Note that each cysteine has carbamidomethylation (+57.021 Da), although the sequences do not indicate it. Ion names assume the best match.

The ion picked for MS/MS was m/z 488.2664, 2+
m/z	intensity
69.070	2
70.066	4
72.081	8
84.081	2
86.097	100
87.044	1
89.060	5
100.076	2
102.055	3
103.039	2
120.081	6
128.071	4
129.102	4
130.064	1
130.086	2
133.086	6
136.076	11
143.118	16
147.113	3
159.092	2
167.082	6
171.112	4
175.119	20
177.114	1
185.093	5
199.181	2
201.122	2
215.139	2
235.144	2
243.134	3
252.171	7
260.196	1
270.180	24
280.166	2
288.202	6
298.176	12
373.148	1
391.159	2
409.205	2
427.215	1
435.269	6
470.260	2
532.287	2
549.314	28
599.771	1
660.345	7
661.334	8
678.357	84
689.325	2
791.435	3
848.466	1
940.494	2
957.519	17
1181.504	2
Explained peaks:
ion	m/z
y1 +R	175.119
y2 +I	288.202
y3 +F	435.269
y4 +N	549.314
y5 +E	678.357
y6 +I	791.435
y7 +G	848.466
b1 +[Formyl]-V	128.071
b2 +G	185.093
b3 +I	298.176
b4 +E	427.215
y4-NH3	532.287
y5-H2O	660.345
y5-NH3	661.334
b2-H2O	167.082
b3-H2O	280.166
b4-H2O	409.205
a1	100.076
a3	270.180
internal-GI-CO	143.118
internal-GI	171.112
internal-IE-CO	215.139
internal-IE	243.134
internal-ENF-H2O	373.148
internal-ENF	391.159
imm. V	72.081
imm. L/I	86.097
imm. E	102.055
imm. F	120.081
Possible identities:
1. [Formyl]-VGIENFIR (strong, 90%)
Precursor error: -0.3 ppm
Matched intensity: 81%
Cleavages seen: 7 of 7
Neutral mass: 974.518 Da

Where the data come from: The sample originates from Arabidopsis thaliana. Recorded for this sample: strain: Col-0; material: root; treatment: biotin 150 µM, 1 h; extract: streptavidin pull-down of biotinylated proteins. Cleavage enzyme: trypsin. Instrument used: Q Exactive HF. Note that fragments of known charge are reported as if singly charged.